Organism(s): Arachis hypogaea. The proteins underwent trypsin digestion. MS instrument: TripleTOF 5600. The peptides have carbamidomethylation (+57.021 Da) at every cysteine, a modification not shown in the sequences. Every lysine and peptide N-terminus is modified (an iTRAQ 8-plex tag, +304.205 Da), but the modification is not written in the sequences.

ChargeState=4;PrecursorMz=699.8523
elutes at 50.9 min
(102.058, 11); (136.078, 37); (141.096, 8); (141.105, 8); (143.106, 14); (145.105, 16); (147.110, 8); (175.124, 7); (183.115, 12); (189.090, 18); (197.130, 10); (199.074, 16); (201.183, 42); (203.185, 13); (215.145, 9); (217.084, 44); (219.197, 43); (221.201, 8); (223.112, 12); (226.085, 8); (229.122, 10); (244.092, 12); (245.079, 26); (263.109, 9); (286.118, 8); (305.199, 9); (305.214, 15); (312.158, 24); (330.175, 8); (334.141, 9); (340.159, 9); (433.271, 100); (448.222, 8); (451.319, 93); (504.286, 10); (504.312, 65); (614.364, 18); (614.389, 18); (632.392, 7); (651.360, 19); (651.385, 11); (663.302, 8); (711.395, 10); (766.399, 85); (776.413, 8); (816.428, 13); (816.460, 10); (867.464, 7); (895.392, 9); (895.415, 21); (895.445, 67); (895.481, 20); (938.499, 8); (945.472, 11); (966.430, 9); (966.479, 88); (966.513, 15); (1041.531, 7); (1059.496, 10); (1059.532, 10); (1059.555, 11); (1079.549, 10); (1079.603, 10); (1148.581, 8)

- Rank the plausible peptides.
  - QAFDEAISELDTLNEDSYK - 99%

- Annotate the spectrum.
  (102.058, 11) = none; (136.078, 37) = Imm-Y; (141.096, 8) = none; (141.105, 8) = none; (143.106, 14) = none; (145.105, 16) = none; (147.110, 8) = none; (175.124, 7) = none; (183.115, 12) = none; (189.090, 18) = none; (197.130, 10) = none; (199.074, 16) = none; (201.183, 42) = none; (203.185, 13) = none; (215.145, 9) = none; (217.084, 44) = none; (219.197, 43) = none; (221.201, 8) = none; (223.112, 12) = none; (226.085, 8) = none; (229.122, 10) = none; (244.092, 12) = NE internal; (245.079, 26) = none; (263.109, 9) = none; (286.118, 8) = none; (305.199, 9) = none; (305.214, 15) = tag ion; (312.158, 24) = none; (330.175, 8) = none; (334.141, 9) = AFD internal; (340.159, 9) = none; (433.271, 100) = b1; (448.222, 8) = none; (451.319, 93) = y1; (504.286, 10) = none; (504.312, 65) = b2; (614.364, 18) = none; (614.389, 18) = y2; (632.392, 7) = none; (651.360, 19) = none; (651.385, 11) = b3; (663.302, 8) = none; (711.395, 10) = none; (766.399, 85) = b4; (776.413, 8) = none; (816.428, 13) = y4; (816.460, 10) = none; (867.464, 7) = none; (895.392, 9) = none; (895.415, 21) = none; (895.445, 67) = b5; (895.481, 20) = none; (938.499, 8) = none; (945.472, 11) = y5; (966.430, 9) = none; (966.479, 88) = b6; (966.513, 15) = none; (1041.531, 7) = y6-H2O; (1059.496, 10) = none; (1059.532, 10) = y6; (1059.555, 11) = none; (1079.549, 10) = b7; (1079.603, 10) = none; (1148.581, 8) = b8-H2O

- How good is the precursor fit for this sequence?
  The calculated value is m/z 699.8563, and the resulting error is -5.8 ppm.

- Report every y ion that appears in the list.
  y1, y2, y4, y5 and y6.

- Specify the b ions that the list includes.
  b1, b2, b3, b4, b5, b6 and b7.

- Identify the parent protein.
  14-3-3 domain-containing protein (Ahy_A08g039906, A0A445ACY5), residues 200 to 218.